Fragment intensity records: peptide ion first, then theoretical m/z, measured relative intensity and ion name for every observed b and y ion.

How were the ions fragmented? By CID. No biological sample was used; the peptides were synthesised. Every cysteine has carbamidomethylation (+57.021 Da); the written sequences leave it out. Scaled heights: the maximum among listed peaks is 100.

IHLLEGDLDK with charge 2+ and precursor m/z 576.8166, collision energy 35
  251.150 <51%> "b_2"
  262.140 <2%> "y_2"
  364.234 <36%> "b_3"
  375.224 <9%> "y_3"
  477.318 <6%> "b_4"
  490.251 <1%> "y_4"
  520.275 <64%> "y_9^2+"
  547.272 <14%> "y_5"
  606.361 <8%> "b_5"
  676.315 <16%> "y_6"
  778.409 <8%> "b_7"
  789.399 <48%> "y_7"
  891.493 <3%> "b_8"
  902.483 <100%> "y_8"
  1006.520 <6%> "b_9"
  1039.542 <1%> "y_9"

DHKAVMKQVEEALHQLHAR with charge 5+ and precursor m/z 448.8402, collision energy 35
  175.119 <10%> "y_1"
  192.111 <3%> "y_3^2+"
  246.156 <16%> "y_2"
  248.653 <3%> "y_4^2+"
  253.093 <32%> "b_2"
  254.477 <16%> "y_6^3+"
  276.150 <6%> "b_5^2+"
  292.172 <13%> "y_7^3+"
  312.682 <10%> "y_5^2+"
  313.501 <6%> "b_8^3+"
  315.851 <39%> "y_8^3+"
  341.671 <13%> "b_6^2+"
  346.524 <3%> "b_9^3+"
  358.865 <19%> "y_9^3+"
  381.188 <100%> "b_3"
  383.215 <42%> "y_3"
  389.538 <23%> "b_10^3+"
  401.879 <3%> "y_10^3+"
  405.718 <13%> "b_7^2+"
  432.552 <39%> "b_11^3+"
  434.902 <35%> "y_11^3+"
  437.754 <81%> "y_7^2+"
  452.225 <6%> "b_4"
  456.231 <6%> "b_12^3+"
  469.747 <16%> "b_8^2+"
  473.272 <74%> "y_8^2+"
  477.588 <6%> "y_12^3+"
  493.926 <32%> "b_13^3+"
  496.299 <39%> "y_4"
  519.282 <16%> "b_9^2+"
  520.286 <39%> "y_13^3+"
  537.794 <94%> "y_9^2+"
  539.612 <23%> "b_14^3+"
  551.294 <13%> "b_5"
  563.967 <39%> "y_14^3+"
  582.298 <16%> "b_15^3+"
  583.803 <19%> "b_10^2+"
  596.989 <10%> "y_15^3+"
  602.315 <29%> "y_10^2+"
  620.668 <10%> "y_16^3+"
  624.358 <29%> "y_5"
  648.324 <23%> "b_11^2+"
  651.849 <10%> "y_11^2+"
  665.679 <6%> "b_17^3+"
  682.334 <13%> "b_6"
  683.843 <19%> "b_12^2+"
  715.879 <6%> "y_12^2+"
  740.385 <13%> "b_13^2+"
  761.417 <6%> "y_6"

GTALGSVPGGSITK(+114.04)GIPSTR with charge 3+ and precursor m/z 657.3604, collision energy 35
  230.114 <1%> "b_3"
  315.682 <4%> "y_6^2+"
  343.198 <6%> "b_4"
  400.219 <2%> "b_5"
  436.751 <2%> "y_7^2+"
  460.251 <23%> "y_4"
  487.251 <4%> "b_6"
  573.336 <1%> "y_5"
  586.320 <10%> "b_7"
  587.333 <2%> "y_10^2+"
  630.357 <5%> "y_6"
  692.881 <77%> "y_13^2+"
  742.415 <16%> "y_14^2+"
  755.915 <9%> "b_16^2+"
  785.931 <16%> "y_15^2+"
  814.442 <100%> "y_16^2+"
  870.984 <8%> "y_17^2+"
  872.495 <2%> "y_7"
  906.502 <2%> "y_18^2+"

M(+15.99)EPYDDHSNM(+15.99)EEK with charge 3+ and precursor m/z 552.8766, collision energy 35
  276.155 <2%> "y_2"
  277.085 <6%> "b_2"
  445.687 <2%> "y_7^2+"
  503.201 <9%> "y_8^2+"
  560.714 <1%> "y_9^2+"
  642.246 <4%> "y_10^2+"
  652.228 <3%> "b_5"
  691.237 <100%> "b_11^2+"
  753.308 <2%> "y_6"
  755.758 <4%> "b_12^2+"